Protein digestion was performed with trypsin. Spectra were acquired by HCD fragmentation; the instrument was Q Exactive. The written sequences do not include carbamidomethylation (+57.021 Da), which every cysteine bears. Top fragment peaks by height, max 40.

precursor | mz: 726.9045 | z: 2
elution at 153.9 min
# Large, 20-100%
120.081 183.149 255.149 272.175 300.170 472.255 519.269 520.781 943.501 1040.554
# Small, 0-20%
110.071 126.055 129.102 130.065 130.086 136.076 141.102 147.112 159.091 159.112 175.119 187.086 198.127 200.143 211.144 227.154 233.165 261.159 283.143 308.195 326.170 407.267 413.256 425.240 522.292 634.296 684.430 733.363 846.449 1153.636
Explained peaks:
- immonium W, 159.091
- y1, 175.119
- internal LP-CO, 183.149
- internal LP, 211.144
- a2, 272.175
- b2, 300.170
- internal LPP, 308.195
- internal PPLV, 407.267
- b3, 413.256
- internal PLVD, 425.240
- y8(2+), 472.255
- y4, 519.269
- y9(2+), 520.781
- internal PPLVD, 522.292
- y5, 634.296
- y6, 733.363
- y7, 846.449
- y8, 943.501
- y9, 1040.554
- y10, 1153.636
Peptide: WLLPPLVDLCAR, probability 99%
Modifications: only the fixed ones | Formula: C68H109N17O16S | Precursor error: -1.0 ppm | Explained intensity: 74% | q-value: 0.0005 | Precursor neutral mass: 1451.794 Da | Order taken from the database: W1-L2, L9-A11